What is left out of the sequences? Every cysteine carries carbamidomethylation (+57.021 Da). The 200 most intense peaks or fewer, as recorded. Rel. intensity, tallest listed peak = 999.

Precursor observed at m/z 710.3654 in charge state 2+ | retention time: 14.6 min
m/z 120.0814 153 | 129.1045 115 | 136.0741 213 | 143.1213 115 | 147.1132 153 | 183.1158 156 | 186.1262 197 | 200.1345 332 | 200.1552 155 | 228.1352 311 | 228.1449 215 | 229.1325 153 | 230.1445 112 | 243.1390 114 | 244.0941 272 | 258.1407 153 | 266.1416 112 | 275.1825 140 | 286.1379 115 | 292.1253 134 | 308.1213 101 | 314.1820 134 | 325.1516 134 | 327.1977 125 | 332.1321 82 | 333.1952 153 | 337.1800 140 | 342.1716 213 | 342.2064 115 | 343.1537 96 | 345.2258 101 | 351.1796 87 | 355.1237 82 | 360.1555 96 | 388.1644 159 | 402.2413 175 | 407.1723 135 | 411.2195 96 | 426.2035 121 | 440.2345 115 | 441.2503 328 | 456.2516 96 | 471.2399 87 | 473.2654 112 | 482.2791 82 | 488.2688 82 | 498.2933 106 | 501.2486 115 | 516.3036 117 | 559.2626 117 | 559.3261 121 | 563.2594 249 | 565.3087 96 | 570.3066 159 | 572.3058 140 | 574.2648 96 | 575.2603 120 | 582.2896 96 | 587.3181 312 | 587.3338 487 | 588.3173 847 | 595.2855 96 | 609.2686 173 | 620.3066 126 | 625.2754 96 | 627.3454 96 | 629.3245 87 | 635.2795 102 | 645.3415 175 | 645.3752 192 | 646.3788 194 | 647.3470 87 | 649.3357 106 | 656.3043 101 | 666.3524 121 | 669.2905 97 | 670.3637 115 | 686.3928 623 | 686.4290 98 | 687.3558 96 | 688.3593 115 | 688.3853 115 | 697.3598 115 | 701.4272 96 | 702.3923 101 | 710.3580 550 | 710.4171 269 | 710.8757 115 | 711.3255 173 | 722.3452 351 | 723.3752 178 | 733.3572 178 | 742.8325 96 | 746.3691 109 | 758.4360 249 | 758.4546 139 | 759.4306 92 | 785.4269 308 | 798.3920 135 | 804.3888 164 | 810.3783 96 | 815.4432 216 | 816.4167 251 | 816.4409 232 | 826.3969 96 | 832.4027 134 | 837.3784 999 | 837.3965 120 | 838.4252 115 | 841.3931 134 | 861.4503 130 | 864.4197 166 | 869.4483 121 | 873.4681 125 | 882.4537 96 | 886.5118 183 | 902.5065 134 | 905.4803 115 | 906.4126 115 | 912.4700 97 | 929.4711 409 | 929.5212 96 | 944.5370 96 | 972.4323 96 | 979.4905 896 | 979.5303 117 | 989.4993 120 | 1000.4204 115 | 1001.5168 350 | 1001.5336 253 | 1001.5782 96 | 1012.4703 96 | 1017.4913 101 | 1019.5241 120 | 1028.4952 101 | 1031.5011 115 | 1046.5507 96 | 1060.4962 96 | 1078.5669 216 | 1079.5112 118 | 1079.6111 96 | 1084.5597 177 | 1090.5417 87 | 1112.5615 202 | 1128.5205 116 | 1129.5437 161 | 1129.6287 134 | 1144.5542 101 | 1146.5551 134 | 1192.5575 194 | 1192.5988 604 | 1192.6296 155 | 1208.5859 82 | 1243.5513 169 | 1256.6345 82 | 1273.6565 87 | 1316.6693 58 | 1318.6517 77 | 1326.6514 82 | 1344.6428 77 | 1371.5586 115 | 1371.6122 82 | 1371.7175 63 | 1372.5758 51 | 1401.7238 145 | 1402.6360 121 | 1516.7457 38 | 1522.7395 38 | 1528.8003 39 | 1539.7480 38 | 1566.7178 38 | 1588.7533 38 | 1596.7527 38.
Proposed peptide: NINVYEVPTGWK
Certainty: high, 99%
PTMs: none | Calculated mass: 1418.7194 Da | Precursor mass error: -2.2 ppm | Matched intensity: 19% | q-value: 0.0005 | Measured neutral mass: 1418.716 Da | Stretches of unproven order: N1-I2, T9-G10
Assignments:
- imm. Y, 136.0741
- y1+, 147.1132
- b2+, 228.1352
- a3+, 314.1820
- b3-NH3+, 325.1516
- y2+, 333.1952
- b3+, 342.1716
- b4+, 441.2503
- y5-H2O+, 570.3066
- y5+, 588.3173
- y6-NH3+, 670.3637
- b6+, 733.3572
- y7+, 816.4167
- b8+, 929.4711
- y8+, 979.4905
- y9+, 1078.5669
- y10+, 1192.5988

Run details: Derived from Strongyloides stercoralis. The study characterises the proteome of Strongyloides stercoralis infective third-stage larvae (iL3) cultured from the stool of an infected person. Identified proteins were annotated by GO and InterPro terms and screened for low homology and predicted B-cell epitopes to propose serodiagnostic candidates. There is no comparison between conditions. Sample conditions: material: infective third-stage larvae (iL3); time: 3 days agar plate culture; extract: RapiGest SF in TEAB lysate, tryptic digest. Digested with trypsin. Measurements were performed with TripleTOF 5600 as the instrument.